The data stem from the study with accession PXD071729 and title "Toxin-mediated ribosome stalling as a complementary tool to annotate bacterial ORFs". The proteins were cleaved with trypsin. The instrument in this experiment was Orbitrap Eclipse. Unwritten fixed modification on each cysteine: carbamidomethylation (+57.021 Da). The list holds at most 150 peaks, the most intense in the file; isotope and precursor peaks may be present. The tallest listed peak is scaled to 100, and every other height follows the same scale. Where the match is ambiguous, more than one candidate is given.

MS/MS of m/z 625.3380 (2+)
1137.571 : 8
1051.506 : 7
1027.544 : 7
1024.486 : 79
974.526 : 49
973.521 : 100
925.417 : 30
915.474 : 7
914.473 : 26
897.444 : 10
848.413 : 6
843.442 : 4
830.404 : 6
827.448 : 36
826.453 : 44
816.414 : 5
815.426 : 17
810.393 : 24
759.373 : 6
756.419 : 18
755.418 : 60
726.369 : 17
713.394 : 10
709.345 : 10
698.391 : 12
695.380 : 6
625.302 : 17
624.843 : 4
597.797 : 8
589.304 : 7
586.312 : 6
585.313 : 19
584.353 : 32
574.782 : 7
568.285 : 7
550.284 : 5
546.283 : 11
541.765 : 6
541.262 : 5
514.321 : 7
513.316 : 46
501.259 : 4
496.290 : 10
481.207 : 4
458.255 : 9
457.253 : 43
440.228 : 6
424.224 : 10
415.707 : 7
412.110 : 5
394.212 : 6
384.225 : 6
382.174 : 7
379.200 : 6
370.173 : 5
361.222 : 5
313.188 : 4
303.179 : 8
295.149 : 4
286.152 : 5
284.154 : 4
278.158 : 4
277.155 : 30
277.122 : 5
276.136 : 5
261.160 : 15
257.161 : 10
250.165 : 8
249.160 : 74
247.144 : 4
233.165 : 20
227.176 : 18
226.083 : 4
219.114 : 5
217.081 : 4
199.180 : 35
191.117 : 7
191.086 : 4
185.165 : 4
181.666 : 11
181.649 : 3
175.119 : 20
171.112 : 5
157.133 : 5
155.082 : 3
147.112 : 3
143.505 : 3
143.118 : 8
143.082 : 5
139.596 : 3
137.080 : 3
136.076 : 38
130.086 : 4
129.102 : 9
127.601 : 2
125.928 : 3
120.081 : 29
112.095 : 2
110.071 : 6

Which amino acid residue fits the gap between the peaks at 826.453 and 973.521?
Peak-to-peak difference 147.068; matches phenylalanine (F), residue mass 147.068.

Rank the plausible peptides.
YIFAGLQPGQR
Probability: 0.99

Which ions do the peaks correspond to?
973.521 (y9) | 249.160 (a2) | 755.418 (y7) | 974.526 (y9 13C) | 826.453 (y8) | 457.253 (y4) | 136.076 (immonium Y) | 277.155 (b2) | 120.081 (immonium F) | 175.119 (y1) | 585.313 (y5) | 756.419 (y7 13C) | 698.391 (y6) | 424.224 (b3) | 458.255 (y4 13C) | 303.179 (y2) | 250.165 (a2 13C) | 143.118 (GL-CO internal) | 568.285 (y5-NH3) | 191.117 (FA-CO internal) | 586.312 (y5 13C) | 440.228 (y4-NH3) | 276.136 (FAG internal) | 219.114 (FA internal) | 286.152 (y2-NH3) | 171.112 (GL internal) | 278.158 (b2 13C) | 137.080 (immonium Y 13C) | 155.082 (PG internal)
Likely also present: LFEASGATALSNEAPIQR, 3+, precursor 625.66. Ions: 261.160 (b2) | 513.316 (y4) | 584.353 (y5) | 713.394 (y6) | 848.413 (b9) | 914.473 (y8)